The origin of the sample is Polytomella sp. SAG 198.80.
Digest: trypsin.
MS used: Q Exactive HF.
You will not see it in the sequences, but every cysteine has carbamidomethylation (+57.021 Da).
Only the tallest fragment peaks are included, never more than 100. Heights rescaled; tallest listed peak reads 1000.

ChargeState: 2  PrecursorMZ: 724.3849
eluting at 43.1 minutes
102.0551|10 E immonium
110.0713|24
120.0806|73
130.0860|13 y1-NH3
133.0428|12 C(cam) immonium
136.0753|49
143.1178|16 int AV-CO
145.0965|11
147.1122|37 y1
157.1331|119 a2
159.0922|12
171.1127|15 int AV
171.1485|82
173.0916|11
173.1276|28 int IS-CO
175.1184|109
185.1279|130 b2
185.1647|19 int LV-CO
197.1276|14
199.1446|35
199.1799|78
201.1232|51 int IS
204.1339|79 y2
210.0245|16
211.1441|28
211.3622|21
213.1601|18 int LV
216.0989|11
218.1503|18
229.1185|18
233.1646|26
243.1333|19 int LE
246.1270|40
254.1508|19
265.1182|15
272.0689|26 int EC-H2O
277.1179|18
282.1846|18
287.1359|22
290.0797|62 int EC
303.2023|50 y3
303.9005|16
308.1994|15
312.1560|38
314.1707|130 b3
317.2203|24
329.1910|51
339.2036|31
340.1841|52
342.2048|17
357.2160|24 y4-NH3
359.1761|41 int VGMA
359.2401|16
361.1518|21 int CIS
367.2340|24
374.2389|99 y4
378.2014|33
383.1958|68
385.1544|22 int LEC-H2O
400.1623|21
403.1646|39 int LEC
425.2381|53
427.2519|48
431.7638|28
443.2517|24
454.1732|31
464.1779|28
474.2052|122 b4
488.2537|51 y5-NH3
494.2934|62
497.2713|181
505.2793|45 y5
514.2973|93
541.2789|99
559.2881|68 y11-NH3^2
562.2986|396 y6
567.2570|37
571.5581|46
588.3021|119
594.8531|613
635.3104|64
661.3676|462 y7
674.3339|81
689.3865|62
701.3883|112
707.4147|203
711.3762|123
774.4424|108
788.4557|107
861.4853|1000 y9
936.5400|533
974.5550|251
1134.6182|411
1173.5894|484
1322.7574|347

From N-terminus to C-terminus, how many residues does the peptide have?
Length: 14 residues.

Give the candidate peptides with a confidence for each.
ALECISLVGMAVGK, 99%